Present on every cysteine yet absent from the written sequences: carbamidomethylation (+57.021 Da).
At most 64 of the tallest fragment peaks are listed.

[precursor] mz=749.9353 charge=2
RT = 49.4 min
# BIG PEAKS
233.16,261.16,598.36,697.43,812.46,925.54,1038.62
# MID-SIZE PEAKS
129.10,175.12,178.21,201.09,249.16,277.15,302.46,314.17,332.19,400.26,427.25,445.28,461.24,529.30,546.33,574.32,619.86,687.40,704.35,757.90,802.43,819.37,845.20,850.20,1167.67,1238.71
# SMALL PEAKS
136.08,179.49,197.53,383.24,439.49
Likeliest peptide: FLAELLDVPTPKR
Match probability: 0.99
Molecular formula: C70H115N17O19
Theoretical neutral mass: 1497.8555 Da
Error: +0.4 ppm
Explained intensity: 85%
Bonds covered: 9 of 12
From protein: UvrABC system protein A (uvrA, A0QYW4)
Order not shown by the fragments: F1-L2, P9-T10, P11-K12
Ion assignments:
175.12	y_1
201.09	internal AE
233.16	a_2
261.16	b_2
314.17	internal LAE
332.19	b_3
383.24	y_3-NH3
400.26	y_3
427.25	internal LAEL
461.24	b_4
546.33	a_5
574.32	b_5
598.36	y_5
619.86	y_11++
687.40	b_6
697.43	y_6
802.43	b_7
812.46	y_7
925.54	y_8
1038.62	y_9
1167.67	y_10
1238.71	y_11

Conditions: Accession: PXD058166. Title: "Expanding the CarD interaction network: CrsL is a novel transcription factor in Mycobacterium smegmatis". Taxon: Mycolicibacterium smegmatis. Recorded for this sample: material: cells; genotype: CarD-FLAG; treatment: anhydrotetracycline induction; dose: 1 ng/mL anhydrotetracycline; time: exponential phase (6 h); medium: Middlebrook 7H9 with 0.2% glycerol and 0.05% Tween 80; extract: anti-FLAG immunoprecipitation eluate. The peptides come from proteins digested with trypsin. Precursors were fragmented using HCD; instrument: Orbitrap Fusion Lumos.